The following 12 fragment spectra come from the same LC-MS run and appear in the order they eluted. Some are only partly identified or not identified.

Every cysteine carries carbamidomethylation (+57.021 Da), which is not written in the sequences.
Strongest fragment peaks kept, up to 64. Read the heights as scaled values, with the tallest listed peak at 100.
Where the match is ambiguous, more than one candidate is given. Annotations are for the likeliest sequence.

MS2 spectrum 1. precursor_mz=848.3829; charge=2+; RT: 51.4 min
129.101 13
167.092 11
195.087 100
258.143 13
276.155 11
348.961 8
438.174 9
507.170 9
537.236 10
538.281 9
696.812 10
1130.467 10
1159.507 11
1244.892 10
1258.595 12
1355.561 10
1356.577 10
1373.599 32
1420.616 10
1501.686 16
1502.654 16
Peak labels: 129.101: y1-H2O, 167.092: a2, 195.087: b2, 258.143: y2-H2O, 276.155: y2, 438.174: b4, 537.236: b5, 538.281: y4, 1159.507: y10, 1258.595: y11, 1356.577: y12-NH3, 1373.599: y12, 1420.616: b13, 1501.686: y13
Likeliest peptide: GHQDVEAAQAEYVEK with a sodium ion in place of a proton (+21.982 Da) (unlocalised) 0.40; else none of these 0.60

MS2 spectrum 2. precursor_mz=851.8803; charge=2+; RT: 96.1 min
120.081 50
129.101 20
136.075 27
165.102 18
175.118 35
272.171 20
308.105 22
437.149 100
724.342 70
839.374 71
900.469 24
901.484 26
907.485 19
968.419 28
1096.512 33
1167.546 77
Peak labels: 120.081: Imm-F, 175.118: y1, 308.105: b2, 437.149: b3, 724.342: y6, 839.374: y7, 968.419: y8, 1096.512: y9, 1167.546: y10
Likeliest peptide: FCEVAKEN(deam)GMDVFR 0.99
Share of listed intensity explained: 76%
Backbone bonds with an ion: 8 of 13
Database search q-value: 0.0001

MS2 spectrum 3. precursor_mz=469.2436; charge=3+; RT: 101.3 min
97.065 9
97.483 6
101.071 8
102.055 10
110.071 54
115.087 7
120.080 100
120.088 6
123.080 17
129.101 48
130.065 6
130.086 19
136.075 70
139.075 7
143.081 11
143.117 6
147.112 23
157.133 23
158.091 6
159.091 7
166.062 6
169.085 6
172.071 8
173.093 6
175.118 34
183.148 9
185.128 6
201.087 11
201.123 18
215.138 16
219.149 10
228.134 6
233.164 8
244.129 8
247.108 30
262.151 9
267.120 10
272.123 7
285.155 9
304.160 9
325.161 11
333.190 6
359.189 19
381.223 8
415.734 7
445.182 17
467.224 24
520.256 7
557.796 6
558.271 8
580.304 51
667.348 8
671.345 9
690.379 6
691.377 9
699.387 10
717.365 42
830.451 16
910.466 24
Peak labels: 101.071: a1, 102.055: Imm-E, 110.071: Imm-H, 136.075: Imm-Y, 158.091: y1-NH3, 175.118: y1, 285.155: internal GNI, 304.160: y2, 359.189: y5^2, 415.734: y6^2, 445.182: b4-H2O, 467.224: y3, 557.796: y9^2, 558.271: b5-H2O, 580.304: y4, 671.345: b6-H2O, 717.365: y5, 830.451: y6
Likeliest peptide: QYGNILHLYER 0.99
Share of listed intensity explained: 42%
Backbone bonds with an ion: 7 of 10
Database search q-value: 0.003
Peptide ends: one end was not made by the enzyme

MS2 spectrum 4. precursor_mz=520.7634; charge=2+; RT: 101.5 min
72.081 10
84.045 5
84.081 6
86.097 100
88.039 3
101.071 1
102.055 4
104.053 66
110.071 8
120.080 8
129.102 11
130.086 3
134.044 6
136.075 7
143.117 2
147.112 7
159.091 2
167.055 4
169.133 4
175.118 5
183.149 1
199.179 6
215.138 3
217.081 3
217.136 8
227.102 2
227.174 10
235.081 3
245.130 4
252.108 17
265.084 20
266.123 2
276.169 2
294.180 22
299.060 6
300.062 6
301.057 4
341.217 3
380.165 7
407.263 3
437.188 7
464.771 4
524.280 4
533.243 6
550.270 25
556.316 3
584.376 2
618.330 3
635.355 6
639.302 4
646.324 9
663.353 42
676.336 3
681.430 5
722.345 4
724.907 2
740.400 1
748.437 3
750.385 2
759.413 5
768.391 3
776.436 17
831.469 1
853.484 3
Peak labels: 84.045: Imm-Q-NH3, 86.097: Imm-L/I, 88.039: Imm-D, 101.071: Imm-Q, 104.053: Imm-M, 110.071: Imm-H, 134.044: y1, 199.179: internal LL-CO, 217.136: internal LM-CO, 227.174: internal LL, 235.081: b2-NH3, 245.130: internal LM, 252.108: b2, 265.084: y2, 266.123: internal HQ, 380.165: b3, 437.188: b4, 533.243: b5-NH3, 550.270: b5, 635.355: a6, 646.324: b6-NH3, 663.353: b6, 748.437: a7, 759.413: b7-NH3, 776.436: b7
Likeliest peptide: NHQGLLLMD 0.99
Share of listed intensity explained: 69%
Backbone bonds with an ion: 7 of 8
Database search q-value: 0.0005
Peptide ends: one end was not made by the enzyme

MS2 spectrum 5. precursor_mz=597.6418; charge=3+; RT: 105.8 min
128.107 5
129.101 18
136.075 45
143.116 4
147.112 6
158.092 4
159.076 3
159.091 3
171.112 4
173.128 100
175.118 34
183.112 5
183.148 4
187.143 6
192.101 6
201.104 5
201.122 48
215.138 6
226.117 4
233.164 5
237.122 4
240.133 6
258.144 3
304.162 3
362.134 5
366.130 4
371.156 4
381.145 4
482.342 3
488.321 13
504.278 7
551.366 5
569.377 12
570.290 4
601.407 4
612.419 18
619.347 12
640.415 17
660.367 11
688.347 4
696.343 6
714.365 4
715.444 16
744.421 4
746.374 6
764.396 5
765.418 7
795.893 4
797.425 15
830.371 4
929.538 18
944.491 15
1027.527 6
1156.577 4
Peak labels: 143.116: internal GI-CO, 158.092: y1-NH3, 159.076: internal TG, 171.112: internal GI, 173.128: a2, 175.118: y1, 183.112: b2-H2O, 201.122: b2, 240.133: internal VTG-H2O, 258.144: internal VTG, 304.162: y2, 504.278: y4, 660.367: y5, 714.365: y12-CH4SO^2, 746.374: y12^2, 795.893: y13^2, 797.425: y6, 944.491: y7, 1027.527: y8-CH4SO, 1156.577: y9-CH4SO
Likeliest peptide: TVVTGIEM(ox)FHK(fo)SLER 0.90
Share of listed intensity explained: 50%
Backbone bonds with an ion: 8 of 14
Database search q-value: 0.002
Protein match: Elongation factor Tu, mitochondrial (Tufm, Q8BFR5)

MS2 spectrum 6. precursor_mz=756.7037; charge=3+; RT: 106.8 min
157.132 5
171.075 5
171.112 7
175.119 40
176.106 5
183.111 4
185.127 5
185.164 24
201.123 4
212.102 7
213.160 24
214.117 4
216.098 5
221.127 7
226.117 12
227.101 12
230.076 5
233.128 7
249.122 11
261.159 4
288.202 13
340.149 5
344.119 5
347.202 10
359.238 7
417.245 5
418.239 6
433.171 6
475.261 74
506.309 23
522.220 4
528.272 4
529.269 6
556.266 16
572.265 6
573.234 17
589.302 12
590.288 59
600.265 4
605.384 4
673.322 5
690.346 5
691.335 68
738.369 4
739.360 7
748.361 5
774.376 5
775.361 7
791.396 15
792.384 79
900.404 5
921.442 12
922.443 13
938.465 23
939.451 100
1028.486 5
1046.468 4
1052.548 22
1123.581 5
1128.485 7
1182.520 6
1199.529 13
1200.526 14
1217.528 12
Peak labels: 157.132: internal AI-CO, 175.119: y1, 185.127: internal AI, 185.164: a2, 212.102: internal NP, 213.160: b2, 214.117: internal VN, 221.127: internal FT-CO, 230.076: internal ND, 249.122: internal FT, 261.159: internal IF, 344.119: internal NDN, 347.202: y3, 418.239: y4, 475.261: y5, 556.266: b5, 590.288: y6, 673.322: y7-H2O, 691.335: y7, 774.376: y8-H2O, 775.361: y8-NH3, 792.384: y8, 921.442: y9-H2O, 922.443: y9-H2O iso1, 939.451: y9, 1123.581: y11, 1128.485: b11-NH3, 1199.529: b12-NH3, 1200.526: b12-NH3 iso1
Likeliest peptide: IVNDNPYGNGTAIFTTN(deam)GATAR 0.99
Share of listed intensity explained: 69%
Backbone bonds with an ion: 11 of 21
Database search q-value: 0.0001
Protein match: Methylmalonate-semialdehyde/malonate-semialdehyde dehydrogenase [acylating], mitochondrial (Aldh6a1, Q9EQ20)

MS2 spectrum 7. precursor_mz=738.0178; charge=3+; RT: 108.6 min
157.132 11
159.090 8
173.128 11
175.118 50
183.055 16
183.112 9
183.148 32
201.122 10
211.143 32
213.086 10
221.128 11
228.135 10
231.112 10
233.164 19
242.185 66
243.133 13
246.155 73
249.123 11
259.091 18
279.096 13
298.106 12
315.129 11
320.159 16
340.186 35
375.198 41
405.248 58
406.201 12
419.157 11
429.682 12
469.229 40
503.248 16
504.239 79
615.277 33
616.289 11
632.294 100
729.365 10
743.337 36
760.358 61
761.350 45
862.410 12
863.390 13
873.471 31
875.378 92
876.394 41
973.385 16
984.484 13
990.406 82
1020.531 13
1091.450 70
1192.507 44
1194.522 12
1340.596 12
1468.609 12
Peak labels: 175.118: y1, 183.148: internal PL-CO, 211.143: internal PL, 221.128: internal FT-CO, 231.112: internal FT-H2O, 242.185: b2, 243.133: internal LE, 246.155: y2, 249.123: internal FT, 259.091: internal EE, 340.186: internal PLE, 375.198: y3, 405.248: b3, 429.682: y7-NH3^2, 469.229: internal PLEE, 503.248: internal YPLE, 504.239: y4, 615.277: y5-NH3, 632.294: y5, 743.337: y6-NH3, 760.358: y6, 873.471: b7, 875.378: y7, 973.385: y8-NH3, 990.406: y8, 1020.531: b8, 1091.450: y9, 1192.507: y10, 1468.609: y12
Likeliest peptide: LKYPLEEFTTDN(deam)QQEEAR 0.90; else LKYPLEEFTTDNQ(deam)QEEAR 0.10
Share of listed intensity explained: 77%
Backbone bonds with an ion: 14 of 17
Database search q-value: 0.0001
Protein match: 4-aminobutyrate aminotransferase, mitochondrial (Abat, P61922)

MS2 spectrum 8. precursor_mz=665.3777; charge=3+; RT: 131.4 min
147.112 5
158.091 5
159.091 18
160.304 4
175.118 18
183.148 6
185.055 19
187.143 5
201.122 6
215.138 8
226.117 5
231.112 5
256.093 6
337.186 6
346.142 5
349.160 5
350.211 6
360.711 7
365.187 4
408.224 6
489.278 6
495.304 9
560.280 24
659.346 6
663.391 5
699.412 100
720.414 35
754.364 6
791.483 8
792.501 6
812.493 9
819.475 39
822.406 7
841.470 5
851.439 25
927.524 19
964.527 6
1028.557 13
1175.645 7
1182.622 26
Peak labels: 158.091: y1-NH3, 175.118: y1, 201.122: internal IS, 226.117: internal PAG, 337.186: internal APAP, 350.211: y6^2, 360.711: b8^2, 489.278: y4, 495.304: b5, 663.391: b7, 699.412: y6, 720.414: b8, 791.483: a9, 812.493: y7, 819.475: b9, 927.524: y8, 1028.557: y9, 1175.645: y10, 1182.622: b12
Likeliest peptide: RVAPAPAGVFTDIPISNIR 0.99
Share of listed intensity explained: 65%
Backbone bonds with an ion: 10 of 18
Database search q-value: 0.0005
Protein match: Dihydrolipoyllysine-residue acetyltransferase component of pyruvate dehydrogenase complex, mitochondrial (Dlat, Q8BMF4)
Peptide ends: one end was not made by the enzyme

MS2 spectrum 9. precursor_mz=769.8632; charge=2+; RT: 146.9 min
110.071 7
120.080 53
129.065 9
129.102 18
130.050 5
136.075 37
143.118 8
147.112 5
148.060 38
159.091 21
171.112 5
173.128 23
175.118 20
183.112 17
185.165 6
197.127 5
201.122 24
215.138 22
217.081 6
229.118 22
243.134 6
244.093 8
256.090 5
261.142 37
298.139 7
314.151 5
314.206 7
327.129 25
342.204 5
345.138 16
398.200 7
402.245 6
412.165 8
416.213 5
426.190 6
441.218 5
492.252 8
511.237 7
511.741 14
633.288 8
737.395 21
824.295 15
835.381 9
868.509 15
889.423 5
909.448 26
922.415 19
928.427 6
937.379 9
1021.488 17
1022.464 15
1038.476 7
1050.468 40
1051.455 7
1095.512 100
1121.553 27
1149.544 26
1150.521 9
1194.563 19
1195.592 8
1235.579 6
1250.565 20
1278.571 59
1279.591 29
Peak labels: 129.065: b2, 130.050: y1-H2O, 148.060: y1, 173.128: internal TV-CO, 183.112: internal TV-H2O, 201.122: internal TV, 217.081: internal DT, 229.118: internal VE, 243.134: y2-H2O, 244.093: b3, 261.142: y2, 327.129: b4-H2O, 345.138: b4, 426.190: b5-H2O, 824.295: b9, 909.448: y8, 937.379: b10, 1022.464: a11, 1038.476: y9, 1050.468: b11, 1095.512: y10, 1149.544: b12, 1194.563: y11, 1278.571: b13
Likeliest peptide: AGDTVGEGDLLVELE plus a sodium ion in place of a proton (+21.982 Da), site not determined 0.90
Protein match: Propionyl-CoA carboxylase alpha chain, mitochondrial (Pcca, Q91ZA3)

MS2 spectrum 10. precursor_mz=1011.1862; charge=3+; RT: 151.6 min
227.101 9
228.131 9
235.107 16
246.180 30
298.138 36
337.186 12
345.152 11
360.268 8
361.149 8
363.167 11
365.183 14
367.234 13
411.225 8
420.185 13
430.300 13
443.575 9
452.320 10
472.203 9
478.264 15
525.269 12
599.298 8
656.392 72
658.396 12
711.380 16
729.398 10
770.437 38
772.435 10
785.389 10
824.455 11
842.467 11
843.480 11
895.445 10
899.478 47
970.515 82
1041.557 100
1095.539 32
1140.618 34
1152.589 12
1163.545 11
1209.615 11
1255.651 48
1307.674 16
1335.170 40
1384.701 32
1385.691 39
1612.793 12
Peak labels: 227.101: internal PE, 228.131: internal NI, 235.107: b2, 246.180: y2, 298.138: internal PEA, 345.152: b3-H2O, 363.167: b3, 367.234: internal GPVL, 420.185: b4, 430.300: y4, 656.392: y6, 711.380: b7-H2O, 729.398: b7, 770.437: y7, 824.455: b8-H2O, 842.467: b8, 895.445: y17^2, 899.478: y8, 970.515: y9, 1041.557: y10, 1095.539: y22^2, 1140.618: y11, 1255.651: y12, 1335.170: y27^2
Likeliest peptide: SFQGPVLIGSAQGGVNIEDVAAENPEAIVK and a sodium ion in place of a proton (+21.982 Da), position not fixed by the fragments 0.90
Protein match: Succinate--CoA ligase [ADP-forming] subunit beta, mitochondrial (Sucla2, Q9Z2I9)

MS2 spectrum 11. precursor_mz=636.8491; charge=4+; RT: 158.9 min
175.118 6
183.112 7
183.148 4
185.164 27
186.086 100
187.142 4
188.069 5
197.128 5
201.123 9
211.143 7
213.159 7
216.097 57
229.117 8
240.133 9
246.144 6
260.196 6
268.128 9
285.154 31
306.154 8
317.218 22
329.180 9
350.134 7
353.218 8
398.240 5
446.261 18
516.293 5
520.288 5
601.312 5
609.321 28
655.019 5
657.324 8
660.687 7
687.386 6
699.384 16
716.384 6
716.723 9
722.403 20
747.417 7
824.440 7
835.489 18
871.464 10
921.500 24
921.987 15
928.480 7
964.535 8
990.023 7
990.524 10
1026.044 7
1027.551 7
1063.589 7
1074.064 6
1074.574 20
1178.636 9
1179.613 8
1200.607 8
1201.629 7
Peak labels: 183.112: internal TV-H2O, 183.148: internal LP-CO, 185.164: internal VL-CO, 186.086: b2, 201.123: internal TV, 211.143: internal LP, 213.159: internal VL, 216.097: internal NT, 229.117: internal VE, 260.196: y2, 268.128: b3-NH3, 285.154: b3, 306.154: internal PAH, 317.218: y3, 329.180: internal LNT, 350.134: internal YEG, 398.240: b4, 446.261: y4, 520.288: internal PAHTL, 609.321: y5, 716.384: y19^3, 716.723: y19^3 iso1, 722.403: y6, 835.489: y7, 921.500: y16^2, 964.535: y8, 990.023: y17^2, 990.524: y17^2 iso1, 1063.589: y9, 1074.064: y19^2, 1200.607: y10
Likeliest peptide: GQVLPAHTLLNTVDVELIYEGIK + a sodium ion in place of a proton (+21.982 Da) (site open) 0.90
Protein match: Acetyl-CoA carboxylase 1 (Acaca, Q5SWU9)

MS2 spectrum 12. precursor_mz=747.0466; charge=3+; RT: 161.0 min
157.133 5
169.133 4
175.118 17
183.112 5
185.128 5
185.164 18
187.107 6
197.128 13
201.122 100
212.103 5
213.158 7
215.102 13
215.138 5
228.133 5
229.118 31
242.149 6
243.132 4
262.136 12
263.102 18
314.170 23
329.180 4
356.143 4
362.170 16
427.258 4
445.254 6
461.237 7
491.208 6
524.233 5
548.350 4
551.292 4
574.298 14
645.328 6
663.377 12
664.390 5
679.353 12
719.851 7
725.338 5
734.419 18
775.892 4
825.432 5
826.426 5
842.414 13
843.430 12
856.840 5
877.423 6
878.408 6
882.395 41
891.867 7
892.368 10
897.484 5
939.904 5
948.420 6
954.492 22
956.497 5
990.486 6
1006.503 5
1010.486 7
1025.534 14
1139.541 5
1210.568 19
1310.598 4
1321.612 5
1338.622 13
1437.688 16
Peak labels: 201.122: a2, 229.118: b2, 262.136: y2, 314.170: internal DVV, 329.180: internal AEK, 362.170: internal FDV, 461.237: internal FDVV, 491.208: b4, 524.233: y4, 775.892: y13^2, 825.432: y14^2, 882.395: y7, 1010.486: y8, 1139.541: y9, 1210.568: y10, 1321.612: y11-NH3, 1338.622: y11, 1437.688: y12
Likeliest peptide: DLFDVVIVQAEKPNFFN(deam)DK 0.90; else DLFDVVIVQAEKPN(deam)FFNDK 0.05
Share of listed intensity explained: 46%
Backbone bonds with an ion: 12 of 18
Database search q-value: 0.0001

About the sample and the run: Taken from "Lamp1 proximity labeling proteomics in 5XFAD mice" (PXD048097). Biological source: Mus musculus. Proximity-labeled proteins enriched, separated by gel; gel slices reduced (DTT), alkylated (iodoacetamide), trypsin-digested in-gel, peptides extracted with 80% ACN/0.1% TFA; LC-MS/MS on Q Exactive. Peptides were generated by digestion with trypsin. MS2 spectra: HCD, acquired on Q Exactive.